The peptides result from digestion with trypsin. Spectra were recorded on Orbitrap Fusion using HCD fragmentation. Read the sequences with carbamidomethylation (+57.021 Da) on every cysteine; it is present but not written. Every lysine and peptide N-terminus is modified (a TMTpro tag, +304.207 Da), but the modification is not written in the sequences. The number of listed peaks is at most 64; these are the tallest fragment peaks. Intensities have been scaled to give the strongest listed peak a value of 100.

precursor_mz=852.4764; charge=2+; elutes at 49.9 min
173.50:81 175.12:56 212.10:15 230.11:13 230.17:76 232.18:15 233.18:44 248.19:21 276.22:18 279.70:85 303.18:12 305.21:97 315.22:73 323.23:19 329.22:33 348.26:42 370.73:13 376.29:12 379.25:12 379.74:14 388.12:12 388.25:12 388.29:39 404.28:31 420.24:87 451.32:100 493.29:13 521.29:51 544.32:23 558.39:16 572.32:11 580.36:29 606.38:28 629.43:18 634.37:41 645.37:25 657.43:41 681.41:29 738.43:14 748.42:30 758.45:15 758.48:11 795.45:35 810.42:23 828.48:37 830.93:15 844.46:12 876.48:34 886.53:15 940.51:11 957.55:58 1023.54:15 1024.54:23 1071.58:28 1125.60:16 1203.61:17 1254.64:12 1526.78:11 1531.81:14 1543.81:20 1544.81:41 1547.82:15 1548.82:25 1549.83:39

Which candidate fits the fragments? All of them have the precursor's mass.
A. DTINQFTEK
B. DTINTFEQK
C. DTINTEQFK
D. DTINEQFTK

Answer: A (DTINQFTEK). Ion matches (b and y): 10 for A, 6 for B, 5 for C and 5 for D.

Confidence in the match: 99%
Fragment ions: {"intact tag": 305.21, "b1": 420.24, "y1": 451.32, "a2": 493.29, "b2": 521.29, "y2": 580.36, "a3": 606.38, "b3": 634.37, "y3": 681.41, "b4": 748.42, "y4": 828.48, "b5": 876.48, "b6": 1023.54}